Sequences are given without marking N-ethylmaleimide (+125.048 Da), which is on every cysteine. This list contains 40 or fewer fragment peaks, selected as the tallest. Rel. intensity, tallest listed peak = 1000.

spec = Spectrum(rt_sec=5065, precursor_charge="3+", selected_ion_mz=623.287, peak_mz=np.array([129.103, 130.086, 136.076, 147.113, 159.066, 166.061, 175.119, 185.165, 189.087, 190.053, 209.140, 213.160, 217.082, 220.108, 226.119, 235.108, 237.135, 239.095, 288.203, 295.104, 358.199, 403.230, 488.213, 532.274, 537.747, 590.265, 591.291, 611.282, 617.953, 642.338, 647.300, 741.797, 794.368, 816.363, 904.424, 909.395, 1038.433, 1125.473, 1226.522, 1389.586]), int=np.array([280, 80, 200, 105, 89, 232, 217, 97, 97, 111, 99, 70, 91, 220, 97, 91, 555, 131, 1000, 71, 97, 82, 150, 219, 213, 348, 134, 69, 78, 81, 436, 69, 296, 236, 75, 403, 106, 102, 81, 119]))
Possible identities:
* VHNKYTSEDFDEDLR	very high
Calculated monoisotopic mass: 1866.8384 Da
Backbone bonds with an ion: 13 of 14
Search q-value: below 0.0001
Protein: Dynein heavy chain, cytoplasmic (Dhc64C, P37276)
Residues: 2948-2962
Species: Drosophila melanogaster
Residues the ladder does not order: N3-K4
Explained peaks:
136.076 immonium Y
175.119 y1
189.087 int TS
209.140 a2
217.082 int SE
237.135 b2
288.203 y2
403.230 y3
532.274 y4
537.747 b9 2+
590.265 y14 3+
611.282 b10 2+
642.338 b5
647.300 y5
794.368 y6
816.363 y13 2+
909.395 y7
1038.433 y8
1125.473 y9
1226.522 y10
1389.586 y11

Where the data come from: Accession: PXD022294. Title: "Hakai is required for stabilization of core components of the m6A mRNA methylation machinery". The analysed material came from Drosophila melanogaster. Experimental condition: strain: S2R+; material: cells; genotype: control knockdown (lacZ dsRNA). Enzyme used for proteolysis: trypsin. MS instrument: Q Exactive Plus | fragmentation: HCD.